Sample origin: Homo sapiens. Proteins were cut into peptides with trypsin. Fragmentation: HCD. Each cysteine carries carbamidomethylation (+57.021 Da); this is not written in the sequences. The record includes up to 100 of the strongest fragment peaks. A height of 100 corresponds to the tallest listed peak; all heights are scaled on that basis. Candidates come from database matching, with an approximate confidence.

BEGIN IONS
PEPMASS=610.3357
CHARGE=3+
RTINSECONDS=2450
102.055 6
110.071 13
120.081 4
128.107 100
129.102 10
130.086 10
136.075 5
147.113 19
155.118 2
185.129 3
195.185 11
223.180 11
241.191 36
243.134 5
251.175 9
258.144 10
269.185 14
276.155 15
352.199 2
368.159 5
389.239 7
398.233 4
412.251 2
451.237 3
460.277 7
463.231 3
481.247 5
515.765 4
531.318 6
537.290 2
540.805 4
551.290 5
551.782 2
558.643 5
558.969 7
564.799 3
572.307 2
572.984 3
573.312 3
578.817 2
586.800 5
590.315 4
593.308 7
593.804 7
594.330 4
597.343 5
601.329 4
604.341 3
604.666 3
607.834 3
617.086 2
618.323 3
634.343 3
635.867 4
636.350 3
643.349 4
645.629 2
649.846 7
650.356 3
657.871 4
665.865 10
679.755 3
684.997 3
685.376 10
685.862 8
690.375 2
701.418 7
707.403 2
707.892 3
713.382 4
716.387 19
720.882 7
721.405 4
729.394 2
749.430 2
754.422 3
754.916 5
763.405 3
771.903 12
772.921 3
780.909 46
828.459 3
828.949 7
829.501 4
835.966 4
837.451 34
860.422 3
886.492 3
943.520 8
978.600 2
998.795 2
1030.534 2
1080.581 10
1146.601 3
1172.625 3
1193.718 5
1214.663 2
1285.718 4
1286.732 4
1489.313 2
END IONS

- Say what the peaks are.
  - 147.113: y1 +K
- 276.155: y2 +E
- 389.239: y3 +I
- 460.277: y4 +A
- 531.318: y5 +A
- 701.418: y7 +GL
- 943.520: y9 +NQ
- 1080.581: y10 +H
- 665.865: y12 2+ +HI
- 716.387: y13 2+ +T
- 780.909: y14 2+ +E
- 837.451: y15 2+ +L
- 269.185: b2 +(+42.01)-LL
- 398.233: b3 +E
- 564.799: b9 2+
- 593.308: b10 2+ +G
- 649.846: b11 2+ +L
- 720.882: b13 2+ +AA
- 129.102: y1-H2O
- 130.086: y1-NH3
- 258.144: y2-H2O
- 771.903: y14-H2O 2+
- 251.175: b2-H2O
- 618.323: b5-H2O
- 128.107: a1
- 241.191: a2
- 604.666: precursor-NH3 3+
- 185.129: internal-LA
- 243.134: internal-LE
- 352.199: internal-THI
- 368.159: internal-ETH
- 102.055: imm(E)
- 110.071: imm(H)
- 593.804: b10 2+ iso1

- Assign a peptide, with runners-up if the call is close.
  {"(+42.01)-LLETHIHNQGLAAIEK": "99%"}

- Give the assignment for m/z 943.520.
  Assignment for m/z 943.520: y9, i.e. the last 9 residues (NQGLAAIEK), charge 1+.

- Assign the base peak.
  Peak at m/z 128.107, assigned a1: the first residue (L), charge 1+, minus CO.

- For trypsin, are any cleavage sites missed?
  Missed cleavages: none.